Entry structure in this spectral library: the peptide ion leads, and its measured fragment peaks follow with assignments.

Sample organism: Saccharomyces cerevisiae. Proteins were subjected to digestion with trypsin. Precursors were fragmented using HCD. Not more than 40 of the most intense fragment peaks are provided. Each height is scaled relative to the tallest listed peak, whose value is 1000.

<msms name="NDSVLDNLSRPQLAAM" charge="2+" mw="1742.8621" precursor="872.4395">
<moz>110.072 129.103 130.087 136.076 147.114 221.095 226.119 230.078 260.198 299.100 317.111 331.236 334.179 398.169 405.215 505.280 533.274 549.803 618.365 670.370 698.858 705.895 707.363 783.426 786.433 860.490 863.470 961.529 986.549 1080.584 1085.545 1098.591 1100.590 1114.541 1160.596 1198.623 1215.618 1268.690 1328.710 1339.729</moz>
<intensity>286 416 263 375 531 450 228 815 389 941 317 236 277 534 205 232 244 286 238 290 230 228 208 208 257 288 325 494 235 239 258 1000 406 434 461 283 676 638 973 377</intensity>
<label>"" "" "" "" "" "y2" "int. PQ" "b2" "" "b3-H2O" "b3" "" "" "b4-H2O" "y4" "" "y5" "" "" "" "" "" "" "" "y7" "" "" "" "y9" "" "" "" "y10" "b10" "" "" "y11" "" "y12" ""</label>
</msms>
Estimated confidence: almost certain, 99%

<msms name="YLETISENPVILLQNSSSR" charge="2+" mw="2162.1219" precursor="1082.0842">
<moz>136.076 175.120 183.150 249.161 258.146 277.156 280.166 298.176 375.238 406.200 437.211 480.288 489.236 507.247 550.264 602.326 678.321 693.362 725.439 791.406 838.527 873.412 904.492 951.621 952.602 1017.577 1145.631 1146.629 1213.697 1233.665 1247.613 1319.693 1320.696 1327.745 1347.671 1348.662 1456.788 1498.784 1499.787 1543.817</moz>
<intensity>180 154 177 292 142 369 145 121 125 135 185 129 342 194 160 123 241 138 122 357 199 754 486 146 129 299 200 293 1000 131 145 203 302 446 210 259 170 200 367 588</intensity>
<label>"imm(Y)" "y1" "" "a2" "" "b2" "" "" "" "b3" "" "" "b4-H2O" "b4" "y5" "b5-H2O" "y6" "" "" "y7" "" "" "y8" "" "" "y9" "" "" "y11" "" "" "" "" "y12" "" "" "y13" "" "" "y14"</label>
</msms>
Estimated confidence: highly likely, 90%

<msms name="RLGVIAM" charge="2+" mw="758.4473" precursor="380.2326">
<moz>102.056 104.053 110.072 120.081 123.117 129.103 133.032 136.077 143.119 147.113 150.059 156.077 175.091 175.120 183.150 199.182 211.145 221.097 321.080 327.216 362.191 370.229 370.729 398.287 426.284 441.164 450.164 465.167 465.677 468.221 511.374 529.311 538.383 539.368 582.411 610.406 642.402 643.402 739.451 740.453</moz>
<intensity>63 344 139 700 81 65 235 159 123 60 1000 77 61 127 120 163 60 307 81 67 86 100 233 219 644 92 61 65 105 136 757 150 62 733 530 347 85 131 94 234</intensity>
<label>"" "imm(M)" "" "" "" "" "" "" "" "" "y1" "" "" "" "" "" "" "y2" "" "b3" "" "" "" "a4" "b4" "" "" "" "" "" "a5" "" "" "b5" "a6" "b6" "" "" "" ""</label>
</msms>
Estimated confidence: highly likely, 90%